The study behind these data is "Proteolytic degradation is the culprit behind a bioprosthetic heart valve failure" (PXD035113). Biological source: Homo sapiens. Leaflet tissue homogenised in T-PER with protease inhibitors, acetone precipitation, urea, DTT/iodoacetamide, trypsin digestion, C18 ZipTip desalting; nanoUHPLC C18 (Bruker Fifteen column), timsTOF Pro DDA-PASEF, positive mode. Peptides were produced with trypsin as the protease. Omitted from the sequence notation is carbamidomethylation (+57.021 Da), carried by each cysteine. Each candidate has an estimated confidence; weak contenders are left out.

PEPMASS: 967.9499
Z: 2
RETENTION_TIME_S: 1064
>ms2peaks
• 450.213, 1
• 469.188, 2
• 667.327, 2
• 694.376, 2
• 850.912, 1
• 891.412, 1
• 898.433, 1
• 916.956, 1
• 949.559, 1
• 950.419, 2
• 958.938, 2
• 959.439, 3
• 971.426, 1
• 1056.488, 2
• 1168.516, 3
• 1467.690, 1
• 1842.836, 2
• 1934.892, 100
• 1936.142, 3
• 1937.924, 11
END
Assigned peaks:
667.327 y6
1168.516 y11
1467.690 y13
898.433 b8
1056.488 b10
450.213 b5-H2O
958.938 parent-H2O++
959.439 parent-NH3++
1934.892 parent
Top hit: HTASAWLMSAPN(+0.98)SGPHNR
Assignment confidence: fairly confident, 85%
Modifications: deamidation on N12
Chemical formula: C82H123N27O26S
Share of listed intensity explained: 81%
Bond coverage: 5 of 17
Observed mass: 1933.885 Da